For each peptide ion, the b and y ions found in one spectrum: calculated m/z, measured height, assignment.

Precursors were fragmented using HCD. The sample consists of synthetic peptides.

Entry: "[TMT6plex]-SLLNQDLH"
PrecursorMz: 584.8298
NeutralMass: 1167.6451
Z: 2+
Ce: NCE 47
mz: [156.077, 269.161, 317.202, 384.188, 430.286, 543.370, 657.413, 785.472, 900.499]
intensity: [100, 8, 38, 1, 58, 30, 17, 3, 10]
annotation: ["y1", "y2", "b1", "y3", "b2", "b3", "b4", "b5", "b6"]

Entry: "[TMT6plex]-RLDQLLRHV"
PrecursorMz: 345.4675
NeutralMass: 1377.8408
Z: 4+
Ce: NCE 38
mz: [118.086, 193.639, 250.181, 255.145, 262.669, 307.695, 371.724, 375.575, 386.271, 411.246, 428.266, 484.808, 499.355, 524.330, 562.859, 614.382, 637.414, 742.441, 855.525, 968.609]
intensity: [6, 8, 1, 8, 1, 100, 25, 3, 3, 7, 9, 5, 2, 8, 1, 9, 2, 4, 3, 1]
annotation: ["y1", "b1++", "b2++", "y2", "y4++", "b3++", "b4++", "b7+++", "b1", "y3", "b5++", "b6++", "b2", "y4", "b7++", "b3", "y5", "b4", "b5", "b6"]

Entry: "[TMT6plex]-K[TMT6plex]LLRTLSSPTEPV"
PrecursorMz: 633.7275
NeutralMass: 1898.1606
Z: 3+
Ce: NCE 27
mz: [118.086, 215.139, 344.182, 635.934, 679.450, 778.500, 843.022]
intensity: [2, 100, 2, 1, 4, 8, 63]
annotation: ["y1", "y2", "y3", "b7++", "b8++", "b10++", "b11++"]

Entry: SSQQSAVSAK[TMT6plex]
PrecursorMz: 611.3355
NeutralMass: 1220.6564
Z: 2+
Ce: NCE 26
mz: [303.130, 376.276, 431.188, 447.313, 460.274, 518.221, 524.303, 534.345, 589.258, 633.413, 688.326, 704.450, 775.358, 791.482, 919.541]
intensity: [3, 17, 12, 25, 4, 8, 9, 100, 19, 66, 22, 34, 5, 50, 19]
annotation: ["b3", "y1", "b4", "y2", "y7++", "b5", "y8++", "y3", "b6", "y4", "b7", "y5", "b8", "y6", "y7"]

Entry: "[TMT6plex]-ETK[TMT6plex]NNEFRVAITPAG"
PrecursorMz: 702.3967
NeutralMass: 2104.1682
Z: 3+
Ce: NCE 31
mz: [147.076, 244.129, 345.177, 359.213, 409.263, 460.260, 466.284, 523.306, 587.827, 661.361, 739.412, 788.946, 823.465, 824.465, 873.989, 881.007, 931.536, 1060.579, 1174.647]
intensity: [2, 100, 17, 7, 4, 2, 4, 5, 21, 3, 4, 2, 2, 14, 4, 24, 58, 1, 2]
annotation: ["y2", "y3", "y4", "b1", "b3++", "b2", "b4++", "b5++", "b6++", "b7++", "b8++", "b9++", "y13++", "b10++", "y14++", "b11++", "y9", "y10", "b6"]